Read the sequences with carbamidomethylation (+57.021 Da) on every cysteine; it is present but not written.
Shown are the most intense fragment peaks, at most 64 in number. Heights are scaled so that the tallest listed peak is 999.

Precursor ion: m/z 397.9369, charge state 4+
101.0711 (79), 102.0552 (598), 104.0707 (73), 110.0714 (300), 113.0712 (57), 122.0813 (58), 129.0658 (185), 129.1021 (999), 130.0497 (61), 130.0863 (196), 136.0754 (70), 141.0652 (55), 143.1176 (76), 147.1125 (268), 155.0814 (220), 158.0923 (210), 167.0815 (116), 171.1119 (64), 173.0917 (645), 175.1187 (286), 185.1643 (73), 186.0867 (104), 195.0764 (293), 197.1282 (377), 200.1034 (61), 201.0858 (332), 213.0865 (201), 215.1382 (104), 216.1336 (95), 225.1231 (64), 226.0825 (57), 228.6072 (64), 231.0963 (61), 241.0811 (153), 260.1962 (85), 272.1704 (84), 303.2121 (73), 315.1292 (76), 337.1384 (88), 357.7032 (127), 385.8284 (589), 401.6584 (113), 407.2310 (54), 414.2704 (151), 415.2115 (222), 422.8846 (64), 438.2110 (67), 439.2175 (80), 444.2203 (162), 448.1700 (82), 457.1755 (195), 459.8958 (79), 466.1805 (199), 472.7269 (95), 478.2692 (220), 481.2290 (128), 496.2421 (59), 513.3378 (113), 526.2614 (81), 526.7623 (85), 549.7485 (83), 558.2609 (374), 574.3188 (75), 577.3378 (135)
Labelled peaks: 147.11 y1+, 260.20 y2+, 407.23 y3+, 478.27 y4+, 577.34 y5+, 357.70 y6++, 415.21 y7++, 472.73 y8++, 558.26 y10++, 444.22 y12+++, 129.10 y1-H2O+, 130.09 y1-NH3+, 414.27 y4-CH4SO+, 513.34 y5-CH4SO+, 526.26 y10-CH4SO++, 549.75 y10-NH3++, 241.08 b2-H2O+, 228.61 b4-H2O++, 102.06 a1+, 231.10 a2+, 110.07 immonium H, 526.76 y10-CH4SO++ isotope
Proposed sequence: EESKGNDDHVAM(ox)IK
Chance of being right: 0.99
Could also be: none close
Chemical formula: C64H105N19O26S; Precursor error: -0.9 ppm; Source protein: 14-3-3 domain-containing protein (AXG93_1130s1190, A0A176VJA6); Residues: 76-89; Residues the ladder does not order: S3-K4, G5-N6

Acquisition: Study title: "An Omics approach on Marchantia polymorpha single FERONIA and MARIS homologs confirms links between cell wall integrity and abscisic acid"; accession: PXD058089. Origin (species): Marchantia polymorpha. Sample details: run type: fraction series; material: thallus with rhizoids; pooled conditions: Tak-1, Tak-2, Mpfer-1, Mpmri-1; extract: strong cation exchange fractionation; fraction: SCX fraction 6. The digest was prepared with trypsin. Fragment spectra were generated by HCD and measured on Q Exactive Plus.